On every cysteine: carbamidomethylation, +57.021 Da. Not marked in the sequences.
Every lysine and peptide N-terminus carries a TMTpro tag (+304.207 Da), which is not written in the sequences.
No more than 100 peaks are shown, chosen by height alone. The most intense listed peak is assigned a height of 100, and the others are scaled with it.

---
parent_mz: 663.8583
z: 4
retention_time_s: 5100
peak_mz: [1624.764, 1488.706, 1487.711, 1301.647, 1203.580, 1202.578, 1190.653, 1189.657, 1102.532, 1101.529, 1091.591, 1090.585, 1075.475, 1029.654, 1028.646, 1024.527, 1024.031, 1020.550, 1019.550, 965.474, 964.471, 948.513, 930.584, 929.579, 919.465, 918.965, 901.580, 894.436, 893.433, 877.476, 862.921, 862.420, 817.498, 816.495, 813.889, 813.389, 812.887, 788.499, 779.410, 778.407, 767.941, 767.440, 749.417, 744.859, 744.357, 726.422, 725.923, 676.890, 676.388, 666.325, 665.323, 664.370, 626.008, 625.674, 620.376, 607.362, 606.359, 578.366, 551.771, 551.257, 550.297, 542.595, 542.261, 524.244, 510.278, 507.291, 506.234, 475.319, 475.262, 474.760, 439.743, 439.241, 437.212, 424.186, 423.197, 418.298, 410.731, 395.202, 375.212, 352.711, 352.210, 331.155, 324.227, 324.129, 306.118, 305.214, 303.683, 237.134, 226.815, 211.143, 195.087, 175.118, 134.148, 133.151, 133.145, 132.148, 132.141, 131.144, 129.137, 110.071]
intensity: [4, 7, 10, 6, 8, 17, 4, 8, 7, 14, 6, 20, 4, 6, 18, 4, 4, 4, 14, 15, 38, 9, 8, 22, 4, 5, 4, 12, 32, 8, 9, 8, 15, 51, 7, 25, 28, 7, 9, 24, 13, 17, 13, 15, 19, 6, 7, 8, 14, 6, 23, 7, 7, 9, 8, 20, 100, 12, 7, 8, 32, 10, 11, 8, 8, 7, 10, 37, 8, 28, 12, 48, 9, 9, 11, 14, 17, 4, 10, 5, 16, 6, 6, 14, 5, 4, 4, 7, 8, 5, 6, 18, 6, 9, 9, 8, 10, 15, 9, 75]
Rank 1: IGMPLLVHGEVTHADIDIFDR
Assignment confidence: 65%
Alternatives: LGMPLLVHGEVTHADIDIFDR (35%)
Observed mass: 2651.404 Da
Ions assigned, assuming the first: immonium H at 110.071, reporter at 129.137, reporter at 131.144, reporter at 132.141, reporter at 132.148, reporter at 133.145, reporter at 133.151, reporter at 134.148, y1+ at 175.118, internal HG at 195.087, internal PL at 211.143, internal VH at 237.134, whole tag at 305.214, internal HGE-H2O at 306.118, internal HGE at 324.129, internal PLL at 324.227, b1+ at 418.298, internal VHGE at 423.197, y3+ at 437.212, b2+ at 475.319, y14+++ at 542.261, y14+++ isotope at 542.595, y4+ at 550.297, a3+ at 578.366, b3+ at 606.359, b3+ isotope at 607.362, b15+++ at 625.674, b15+++ isotope at 626.008, b10++ at 676.388, b10++ isotope at 676.890, b11++ at 725.923, b11++ isotope at 726.422, y13++ at 744.357, y13++ isotope at 744.859, b12-H2O++ at 767.440, b12-H2O++ isotope at 767.941, y6+ at 778.407, y6+ isotope at 779.410, a5+ at 788.499, y14++ at 812.887, y14++ isotope at 813.389, y14++ 2nd isotope at 813.889, b5+ at 816.495, b5+ isotope at 817.498, y15++ at 862.420, y15++ isotope at 862.921, y7+ at 893.433, y7+ isotope at 894.436, a6+ at 901.580, y16++ at 918.965, y16++ isotope at 919.465, b6+ at 929.579, b6+ isotope at 930.584, y8+ at 964.471, y8+ isotope at 965.474, y18++ at 1024.031, y18++ isotope at 1024.527, b7+ at 1028.646, b7+ isotope at 1029.654, y9+ at 1101.529, y9+ isotope at 1102.532, y10+ at 1202.578, y10+ isotope at 1203.580, y11+ at 1301.647, y13+ at 1487.711, y13+ isotope at 1488.706, y14+ at 1624.764

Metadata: Protease: trypsin. These spectra were measured on Orbitrap Fusion Lumos.